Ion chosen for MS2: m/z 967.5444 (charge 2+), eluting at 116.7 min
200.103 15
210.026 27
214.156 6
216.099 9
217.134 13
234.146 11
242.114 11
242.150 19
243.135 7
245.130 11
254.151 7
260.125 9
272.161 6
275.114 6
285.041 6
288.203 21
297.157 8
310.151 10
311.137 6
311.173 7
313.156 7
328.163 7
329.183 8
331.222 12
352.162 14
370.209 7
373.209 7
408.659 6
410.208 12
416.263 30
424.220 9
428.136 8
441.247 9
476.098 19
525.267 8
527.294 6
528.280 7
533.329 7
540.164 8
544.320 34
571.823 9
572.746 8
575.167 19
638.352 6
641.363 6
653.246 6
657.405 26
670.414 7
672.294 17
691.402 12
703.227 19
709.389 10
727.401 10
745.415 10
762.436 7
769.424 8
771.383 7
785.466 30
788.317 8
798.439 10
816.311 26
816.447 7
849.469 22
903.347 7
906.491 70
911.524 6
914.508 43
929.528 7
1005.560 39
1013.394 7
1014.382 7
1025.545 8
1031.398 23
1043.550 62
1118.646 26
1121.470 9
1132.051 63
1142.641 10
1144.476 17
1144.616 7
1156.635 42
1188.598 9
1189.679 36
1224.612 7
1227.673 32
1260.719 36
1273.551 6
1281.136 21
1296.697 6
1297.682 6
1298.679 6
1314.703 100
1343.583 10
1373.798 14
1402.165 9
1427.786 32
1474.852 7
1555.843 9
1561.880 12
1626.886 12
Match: TSALSTLAALVGSASASLVSK (confident)
PTMs: none
Calculated monoisotopic mass: 1933.0732 Da
Precursor mass error: +0.6 ppm
Intensity explained: 26%
Source protein: FAS1 domain-containing protein (CHLRE_12g492700v5, A0A2K3D1W1)
Residues: 188-208
Precursor neutral mass: 1933.074 Da
Residues whose order the peaks leave open: T1-A3, S15-A16, S17-V19, S20-K21
Ion assignments: internal-GSA (216.099); y2 (234.146); b3-H2O (242.114); internal-SAL-H2O (254.151); b3 (260.125); internal-SAL (272.161); b4 (373.209); y5 (533.329); y7 (691.402); b8-H2O (727.401); b8 (745.415); y8 (762.436); b9-H2O (798.439); b9 (816.447); y9 (849.469); y10 (906.491); b10-H2O (911.524); b10 (929.528); y11 (1005.560); y12 (1118.646); y13 (1189.679); y14 (1260.719); y15 (1373.798); y16 (1474.852); y17 (1561.880)

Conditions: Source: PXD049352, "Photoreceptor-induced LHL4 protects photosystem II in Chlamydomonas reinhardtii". The sample was obtained from Chlamydomonas reinhardtii. The study examines how the LHC-like protein LHL4, induced by UV-B and blue light photoreceptor signalling in Chlamydomonas reinhardtii, protects photosystem II under light stress. Crosslinking mass spectrometry was applied to LHL4-containing blue native gel bands from thylakoids to map its interaction with monomeric photosystem II core complexes. Cleavage enzyme: trypsin. The data come from Orbitrap Exploris 480.